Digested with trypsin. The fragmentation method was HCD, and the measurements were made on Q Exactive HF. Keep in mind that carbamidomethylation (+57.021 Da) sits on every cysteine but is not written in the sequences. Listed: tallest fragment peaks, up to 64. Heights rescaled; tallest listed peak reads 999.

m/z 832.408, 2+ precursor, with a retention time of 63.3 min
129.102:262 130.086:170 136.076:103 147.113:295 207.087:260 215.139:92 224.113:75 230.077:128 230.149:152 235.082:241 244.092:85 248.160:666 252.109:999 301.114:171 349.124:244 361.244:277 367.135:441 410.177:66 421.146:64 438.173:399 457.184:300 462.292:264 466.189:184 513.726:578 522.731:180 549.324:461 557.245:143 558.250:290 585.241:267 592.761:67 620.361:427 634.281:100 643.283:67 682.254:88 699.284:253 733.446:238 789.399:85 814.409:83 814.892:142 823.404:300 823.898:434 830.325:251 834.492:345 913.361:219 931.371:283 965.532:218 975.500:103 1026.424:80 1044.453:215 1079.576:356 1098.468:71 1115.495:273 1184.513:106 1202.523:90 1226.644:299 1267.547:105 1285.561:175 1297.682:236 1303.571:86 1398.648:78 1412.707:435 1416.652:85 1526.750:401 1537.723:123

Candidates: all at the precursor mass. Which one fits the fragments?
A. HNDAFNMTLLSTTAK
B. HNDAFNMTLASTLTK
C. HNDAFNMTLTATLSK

B, sequence HNDAFNMTLASTLTK. Matched ions (b and y): 20 for A, 29 for B and 20 for C.

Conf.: 99%
Marked peaks: 129.10: y1-H2O; 130.09: y1-NH3; 147.11: y1; 215.14: int TL; 224.11: a2; 230.08: int ND; 230.15: y2-H2O; 235.08: b2-NH3; 248.16: y2; 252.11: b2; 301.11: int NDA; 349.12: b3-H2O; 361.24: y3; 367.14: b3; 410.18: a4; 421.15: b4-NH3; 438.17: b4; 457.18: b8-H2O 2+; 462.29: y4; 466.19: b8 2+; 513.73: b9-H2O 2+; 522.73: b9 2+; 549.32: y5; 557.25: a5; 558.25: b10 2+; 585.24: b5; 592.76: b11-H2O 2+; 620.36: y6; 643.28: b12-H2O 2+; 682.25: b6-NH3; 699.28: b6; 733.45: y7; 823.40: prec-H2O 2+; 823.90: prec-NH3 2+; 830.33: b7; 834.49: y8; 913.36: b8-H2O; 931.37: b8; 965.53: y9; 1044.45: b9; 1079.58: y10; 1098.47: b10-NH3; 1115.50: b10; 1184.51: b11-H2O; 1202.52: b11; 1226.64: y11; 1285.56: b12-H2O; 1297.68: y12; 1303.57: b12; 1398.65: b13-H2O; 1412.71: y13; 1416.65: b13; 1526.75: y14